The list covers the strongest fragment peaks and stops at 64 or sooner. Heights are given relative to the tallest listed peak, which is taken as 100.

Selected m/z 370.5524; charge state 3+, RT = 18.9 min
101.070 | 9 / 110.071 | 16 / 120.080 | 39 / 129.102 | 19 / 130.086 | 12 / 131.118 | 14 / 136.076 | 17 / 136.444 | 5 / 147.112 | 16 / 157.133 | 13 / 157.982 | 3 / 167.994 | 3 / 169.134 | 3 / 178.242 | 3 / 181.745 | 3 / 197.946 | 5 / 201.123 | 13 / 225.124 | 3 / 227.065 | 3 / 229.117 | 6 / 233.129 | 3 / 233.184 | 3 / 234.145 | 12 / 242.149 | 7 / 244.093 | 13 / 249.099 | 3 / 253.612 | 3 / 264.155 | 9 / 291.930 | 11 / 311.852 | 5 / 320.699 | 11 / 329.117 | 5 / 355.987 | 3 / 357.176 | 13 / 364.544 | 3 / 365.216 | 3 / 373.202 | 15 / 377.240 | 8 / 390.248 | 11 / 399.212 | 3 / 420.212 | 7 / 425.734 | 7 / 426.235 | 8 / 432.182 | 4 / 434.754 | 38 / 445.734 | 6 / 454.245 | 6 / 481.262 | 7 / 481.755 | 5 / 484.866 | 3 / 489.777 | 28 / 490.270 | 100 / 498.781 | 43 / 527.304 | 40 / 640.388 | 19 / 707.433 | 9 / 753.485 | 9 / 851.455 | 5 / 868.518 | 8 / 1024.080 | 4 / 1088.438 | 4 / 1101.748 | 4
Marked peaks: 147.11 (y_1 +K) | 234.15 (y_2 +S) | 390.25 (y_3 +R) | 527.30 (y_4 +H) | 264.16 (y_4 2+) | 640.39 (y_5 +I) | 320.70 (y_5 2+) | 377.24 (y_6 2+ +L) | 434.75 (y_7 2+ +D) | 498.78 (y_8 2+ +Q) | 242.15 (b_2 +LQ) | 357.18 (b_3 +D) | 129.10 (y_1-H2O) | 130.09 (y_1-NH3) | 426.24 (y_7-NH3 2+) | 489.78 (y_8-H2O 2+) | 490.27 (y_8-NH3 2+) | 225.12 (b_2-NH3) | 364.54 (precursor-H2O 3+) | 201.12 (internal-DL-CO) | 229.12 (internal-DL) | 244.09 (internal-QD) | 101.07 (Imm-Q) | 110.07 (Imm-H)
Match: LQDLIHRSK (prob. 0.99)
Elemental formula: C48H84N16O14
Theoretical neutral mass: 1108.6353 Da
Precursor mass error: +0.1 ppm
Explained intensity: 64%
Species: Homo sapiens
Neutral mass: 1108.635 Da
Residues the ladder does not order: none

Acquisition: The analysed material came from Homo sapiens. Proteolysis: trypsin. Dissociation method: HCD.